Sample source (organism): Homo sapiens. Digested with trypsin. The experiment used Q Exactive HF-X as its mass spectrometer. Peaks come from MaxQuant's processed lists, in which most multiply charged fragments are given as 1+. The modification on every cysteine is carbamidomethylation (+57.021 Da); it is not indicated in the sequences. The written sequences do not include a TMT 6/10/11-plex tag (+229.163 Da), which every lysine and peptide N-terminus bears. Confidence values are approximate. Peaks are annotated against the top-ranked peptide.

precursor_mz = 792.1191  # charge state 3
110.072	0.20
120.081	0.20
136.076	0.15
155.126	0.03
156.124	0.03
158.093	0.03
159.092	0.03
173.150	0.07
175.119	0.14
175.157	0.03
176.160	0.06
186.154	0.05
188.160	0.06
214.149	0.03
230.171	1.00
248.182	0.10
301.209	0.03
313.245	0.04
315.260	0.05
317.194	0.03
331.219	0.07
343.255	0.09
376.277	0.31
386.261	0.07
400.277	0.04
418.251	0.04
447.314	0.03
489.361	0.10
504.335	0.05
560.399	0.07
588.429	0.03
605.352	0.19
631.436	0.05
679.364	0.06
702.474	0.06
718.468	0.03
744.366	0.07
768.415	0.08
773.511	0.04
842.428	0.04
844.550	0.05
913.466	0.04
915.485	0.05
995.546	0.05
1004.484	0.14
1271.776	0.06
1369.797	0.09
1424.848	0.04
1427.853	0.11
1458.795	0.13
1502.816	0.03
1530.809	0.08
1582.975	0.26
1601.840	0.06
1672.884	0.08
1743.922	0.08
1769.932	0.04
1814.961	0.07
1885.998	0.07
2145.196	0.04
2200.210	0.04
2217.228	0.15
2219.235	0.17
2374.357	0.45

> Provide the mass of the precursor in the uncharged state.
The neutral mass is 2373.335 Da, from (m/z − 1.00728) × 3.

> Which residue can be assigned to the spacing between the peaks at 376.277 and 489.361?
It works out to 113.084, which fits leucine or isoleucine (L/I) (residue mass 113.084).

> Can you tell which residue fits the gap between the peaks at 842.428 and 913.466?
That is a gap of 71.038, so it matches alanine (A) (residue mass 71.037).

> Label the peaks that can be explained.
  230.17 cleaved tag
  2374.36 precursor
  376.28 y1
  120.08 F immonium
  136.08 Y immonium
  489.36 y2
  1743.92 b12
  1530.81 b9
  1672.88 b11
  560.40 y3
  1814.96 b13
  331.22 b1
  1886.00 b14
  1601.84 b10
  702.47 y5
  679.36 b4
  844.55 y7
  631.44 y4
  418.25 b2
  842.43 b5
  913.47 b6
  773.51 y6
  1502.82 a9

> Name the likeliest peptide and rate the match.
TSFNYAMKEAAAAALK
Confidence in the match: 0.99
Other contenders: nothing close